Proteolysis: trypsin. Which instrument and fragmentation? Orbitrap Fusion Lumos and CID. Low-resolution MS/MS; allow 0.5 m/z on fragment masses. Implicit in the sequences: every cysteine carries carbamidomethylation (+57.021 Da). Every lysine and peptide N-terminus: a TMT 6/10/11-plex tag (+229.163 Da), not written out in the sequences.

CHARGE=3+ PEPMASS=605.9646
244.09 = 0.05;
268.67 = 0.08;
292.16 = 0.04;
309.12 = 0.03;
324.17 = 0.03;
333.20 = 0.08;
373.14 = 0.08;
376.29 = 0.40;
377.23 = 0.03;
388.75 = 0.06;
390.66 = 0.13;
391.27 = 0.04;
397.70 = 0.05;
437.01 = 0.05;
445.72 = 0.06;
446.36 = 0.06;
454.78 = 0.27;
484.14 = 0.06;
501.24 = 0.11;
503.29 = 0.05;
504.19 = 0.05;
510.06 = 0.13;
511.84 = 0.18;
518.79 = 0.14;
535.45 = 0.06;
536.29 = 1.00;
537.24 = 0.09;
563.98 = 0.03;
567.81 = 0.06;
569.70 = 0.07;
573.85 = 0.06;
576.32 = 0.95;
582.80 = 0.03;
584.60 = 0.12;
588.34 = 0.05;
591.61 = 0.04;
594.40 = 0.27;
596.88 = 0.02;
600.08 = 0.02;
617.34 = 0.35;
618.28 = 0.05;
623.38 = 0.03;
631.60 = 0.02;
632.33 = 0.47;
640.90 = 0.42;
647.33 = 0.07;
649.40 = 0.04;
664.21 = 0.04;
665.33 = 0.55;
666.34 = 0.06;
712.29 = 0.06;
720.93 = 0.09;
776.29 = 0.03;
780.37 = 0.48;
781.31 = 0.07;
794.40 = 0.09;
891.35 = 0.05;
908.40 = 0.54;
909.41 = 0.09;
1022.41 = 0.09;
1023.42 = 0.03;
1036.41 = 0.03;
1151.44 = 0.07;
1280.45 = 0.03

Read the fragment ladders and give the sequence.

The precursor sits at m/z 605.9646 with charge 3+, so the neutral mass is 1814.872 Da.

y series read C-terminus first; origin at water plus a proton (19.018):
y1 376.29: +357.27 = K(+229.16)
y2 536.29: +160.00 = C(+57.02)
y3 665.33: +129.04 = E
y4 794.40: +129.07 = E
y6 1036.41: +242.01 = a gap consistent with E + L/I, or N + Q
Spacing between the final y ion and MH+: 779.47 = an unassigned stretch

From a start of one proton (1.007), the b ions read from the N-terminal end:
b2 504.19: +503.18 = a gap consistent with C(+57.02) + N, or H + H, after taking off the terminal +229.16
b3 617.34: +113.15 = L/I
b4 780.37: +163.03 = Y
b6 1022.41: +242.04 = a gap consistent with E + L/I, or N + Q
b7 1151.44: +129.03 = E
b8 1280.45: +129.01 = E
Last b ion to MH+ minus water: 517.42 = a gap consistent with C(+57.02) + K(+229.16)

The steps fix <gap 503.18>LY<gap 242.04>EECK, where a mass stands for residues that they leave open. Leu and Ile weigh the same, so both are written L.

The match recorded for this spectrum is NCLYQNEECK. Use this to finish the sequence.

[TMT6plex]-NC[Carbamidomethyl] weighs 503.237, for the gap of 503.18.
QN weighs 242.102, for the gap of 242.04.
The whole peptide comes to 1814.870 Da, against 1814.872 measured.

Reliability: 99%
Assignments: 268.67 y2++ | 333.20 y3++ | 376.29 y1 | 377.23 y1 isotope | 390.66 b4++ | 397.70 y4++ | 454.78 y5++ or b5++ | 504.19 b2 | 510.06 y6-H2O++ or y6-NH3++ | 511.84 b6++ | 518.79 y6++ | 536.29 y2 | 537.24 y2 isotope | 576.32 b7++ | 617.34 b3 | 618.28 b3 isotope | 640.90 b8++ | 647.33 y3-H2O | 665.33 y3 | 666.34 y3 isotope | 720.93 b9++ | 776.29 y4-H2O | 780.37 b4 | 781.31 b4 isotope | 794.40 y4 | 908.40 y5 or b5 | 1022.41 b6 | 1023.42 b6 isotope | 1036.41 y6 | 1151.44 b7 | 1280.45 b8